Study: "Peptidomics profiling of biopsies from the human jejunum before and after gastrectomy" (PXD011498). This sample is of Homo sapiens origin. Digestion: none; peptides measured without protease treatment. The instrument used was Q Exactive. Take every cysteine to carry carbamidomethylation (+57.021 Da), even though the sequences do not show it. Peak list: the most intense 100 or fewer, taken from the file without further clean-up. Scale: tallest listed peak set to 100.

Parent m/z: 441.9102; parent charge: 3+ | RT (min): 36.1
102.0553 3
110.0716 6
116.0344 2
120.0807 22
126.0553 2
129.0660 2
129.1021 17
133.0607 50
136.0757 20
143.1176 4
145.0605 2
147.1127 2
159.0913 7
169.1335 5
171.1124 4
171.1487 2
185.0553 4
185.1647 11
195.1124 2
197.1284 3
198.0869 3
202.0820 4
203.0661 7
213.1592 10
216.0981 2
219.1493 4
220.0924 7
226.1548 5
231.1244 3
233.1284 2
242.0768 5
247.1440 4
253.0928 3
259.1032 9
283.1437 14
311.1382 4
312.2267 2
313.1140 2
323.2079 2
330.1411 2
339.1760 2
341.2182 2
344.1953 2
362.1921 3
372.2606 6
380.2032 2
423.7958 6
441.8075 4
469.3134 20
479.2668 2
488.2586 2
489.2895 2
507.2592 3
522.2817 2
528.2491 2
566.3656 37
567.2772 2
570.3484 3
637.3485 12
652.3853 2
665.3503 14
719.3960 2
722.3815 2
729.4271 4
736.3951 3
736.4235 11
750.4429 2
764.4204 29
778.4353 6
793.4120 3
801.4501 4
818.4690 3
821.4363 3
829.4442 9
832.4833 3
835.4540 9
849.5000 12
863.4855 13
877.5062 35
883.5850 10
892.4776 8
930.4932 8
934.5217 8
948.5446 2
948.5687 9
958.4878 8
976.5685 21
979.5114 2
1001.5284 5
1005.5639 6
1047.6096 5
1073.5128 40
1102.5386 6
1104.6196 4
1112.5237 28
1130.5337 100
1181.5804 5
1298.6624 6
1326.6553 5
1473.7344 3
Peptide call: GGKHWVVIVAGSN
How sure: 0.99
Modified residues: none
Chemical formula: C60H94N18O16
Theoretical neutral mass: 1322.7095 Da
Precursor error: -0.6 ppm
Bonds covered: 8 of 12
Source protein: Legumain (LGMN, Q99538)
Taxon: Homo sapiens
Identified fragments: 133.0607 (y1), 220.0924 (y2), 380.2032 (b4), 665.3503 (b6), 764.4204 (b7), 877.5062 (b8), 976.5685 (b9), 1047.6096 (b10), 1104.6196 (b11), 116.0344 (y1-NH3), 202.0820 (y2-H2O), 203.0661 (y2-NH3), 259.1032 (y3-H2O), 330.1411 (y4-H2O), 362.1921 (b4-H2O), 736.4235 (a7), 198.0869 (internal AGS-H2O), 216.0981 (internal AGS), 312.2267 (internal VVI), 341.2182 (internal IVAG), 522.2817 (internal HWVV), 110.0716 (H immonium), 159.0913 (W immonium)